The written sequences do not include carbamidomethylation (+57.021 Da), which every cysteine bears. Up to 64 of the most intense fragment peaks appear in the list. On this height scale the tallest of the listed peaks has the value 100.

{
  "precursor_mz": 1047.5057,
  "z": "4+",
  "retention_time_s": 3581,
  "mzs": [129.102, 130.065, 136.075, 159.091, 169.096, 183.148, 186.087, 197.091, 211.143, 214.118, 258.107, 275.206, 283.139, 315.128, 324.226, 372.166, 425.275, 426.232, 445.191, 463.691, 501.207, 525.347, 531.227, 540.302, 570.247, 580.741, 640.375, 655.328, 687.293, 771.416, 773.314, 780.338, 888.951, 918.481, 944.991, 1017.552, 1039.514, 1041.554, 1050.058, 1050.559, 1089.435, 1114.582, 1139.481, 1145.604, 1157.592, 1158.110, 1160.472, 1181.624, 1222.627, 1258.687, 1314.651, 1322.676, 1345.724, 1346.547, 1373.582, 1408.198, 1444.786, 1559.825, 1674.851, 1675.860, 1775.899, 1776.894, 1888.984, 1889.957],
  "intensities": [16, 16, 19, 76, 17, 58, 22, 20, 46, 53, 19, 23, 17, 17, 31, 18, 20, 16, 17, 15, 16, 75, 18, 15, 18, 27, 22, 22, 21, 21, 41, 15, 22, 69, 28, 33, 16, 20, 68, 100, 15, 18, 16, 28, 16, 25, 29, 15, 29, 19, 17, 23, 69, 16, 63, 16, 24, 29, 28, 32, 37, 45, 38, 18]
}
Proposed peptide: VNPSQTHNNM(+15.99)YAWGQESGAPILTDDVSLQVFMDHLKK (prob. 0.99)
Formula: C183H280N50O59S2 | Calculated mass: 4185.9888 Da | Bond coverage: 20 of 36 | Protein match: Protein transport protein Sec23A (SEC23A, Q15436) | Position in protein: 722-758 | Taxon: Homo sapiens
Matched peaks:
y1-H2O 129.102
Imm-Y 136.075
Imm-W 159.091
int. AP 169.096
int. PI-CO 183.148
int. GQ 186.087
b2-NH3 197.091
int. PI 211.143
b2 214.118
int. QE 258.107
y2 275.206
int. GQE 315.128
int. PIL 324.226
int. WGQ 372.166
int. PILT 425.275
int. LTDD 445.191
int. WGQE 501.207
y4 525.347
int. PILTD 540.302
b10^2 570.247
y5 640.375
int. PILTDD 655.328
b12^2 687.293
y6 771.416
b13^2 780.338
y7 918.481
y16^2 944.991
y8 1017.552
y18-NH3^2 1041.554
y18^2 1050.058
y18^2 M+1 1050.559
b10 1139.481
y9 1145.604
y21^2 1157.592
y10 1258.687
y24^2 1314.651
y11 1345.724
b12 1373.582
y12 1444.786
y13 1559.825
y14 1674.851
y14 M+1 1675.860
y15 1775.899
y15 M+1 1776.894
y16 1888.984

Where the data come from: Species sampled: Homo sapiens. Sample conditions: clinical group: histologically normal; time: fetal; material: testis; extract: basic reversed-phase peptide fractionation; method: basic reversed-phase fractionation, LTQ Orbitrap Elite; fraction: 17. Peptides were generated by digestion with trypsin. Spectra were acquired by HCD fragmentation.